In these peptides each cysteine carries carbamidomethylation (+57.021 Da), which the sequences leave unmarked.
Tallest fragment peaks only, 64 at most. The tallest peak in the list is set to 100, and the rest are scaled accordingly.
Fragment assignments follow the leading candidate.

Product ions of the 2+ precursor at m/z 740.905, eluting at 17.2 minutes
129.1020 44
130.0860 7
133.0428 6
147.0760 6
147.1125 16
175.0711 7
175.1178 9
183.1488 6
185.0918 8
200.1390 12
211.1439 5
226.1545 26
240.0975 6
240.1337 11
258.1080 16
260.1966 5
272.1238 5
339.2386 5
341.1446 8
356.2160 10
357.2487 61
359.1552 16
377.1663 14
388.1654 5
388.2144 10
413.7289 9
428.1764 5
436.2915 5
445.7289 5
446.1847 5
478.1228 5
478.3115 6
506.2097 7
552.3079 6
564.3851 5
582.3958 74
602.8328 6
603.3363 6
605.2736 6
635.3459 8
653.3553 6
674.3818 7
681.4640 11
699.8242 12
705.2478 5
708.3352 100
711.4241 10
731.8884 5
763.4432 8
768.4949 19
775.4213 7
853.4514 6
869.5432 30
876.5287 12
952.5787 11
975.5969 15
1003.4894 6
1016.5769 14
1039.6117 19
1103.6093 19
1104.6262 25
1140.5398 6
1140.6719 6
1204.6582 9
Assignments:
mz,ion
377.1663,y3 +KDD
506.2097,y4 +E
605.2736,y5 +V
1003.4894,y9
1140.5398,y10 +H
478.3115,b4
763.4432,b7 +GEV
876.5287,b8 +I
975.5969,b9 +V
1104.6262,b10 +E
674.3818,b12²⁺ +KD
359.1552,y3-H2O
211.1439,b2-NH3
731.8884,prec-H2O²⁺
Matches:
1) KVLHGEVIVEKDD (prob. 0.99)
Mods: none; Chemical formula: C65H109N17O22; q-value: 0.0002; Residues whose order the peaks leave open: K1-L3, G5-V7, K11-D12
Further peaks fit a co-eluting peptide: SSTTSM[Oxidation]TSVPKPLK, charge 2, m/z 740.39; its peaks: y1 147.1125, b2 175.0711, y2 260.1966, y3 357.2487, y5 582.3958, y6 681.4640, y7 768.4949, y8 869.5432, y9 1016.5769, y10 1103.6093, y11 1204.6582

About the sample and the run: Source species: Homo sapiens. Deep label-free proteomics of cardiac biopsies taken during mitral valve surgery from patients with mitral valve regurgitation and dilated left atrium but no atrial fibrillation, comparing right atrium, left atrium and left ventricle. These runs cover only right atrial biopsies from three individuals, each pre-fractionated into 12 high-pH fractions. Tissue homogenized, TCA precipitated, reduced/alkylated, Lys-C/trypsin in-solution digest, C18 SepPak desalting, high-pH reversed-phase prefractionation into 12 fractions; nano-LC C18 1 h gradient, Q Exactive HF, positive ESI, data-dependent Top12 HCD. Experimental condition: material: right atrium biopsy; clinical group: mitral valve regurgitation; fraction: 3. Digestion: trypsin. Spectra were acquired by HCD fragmentation.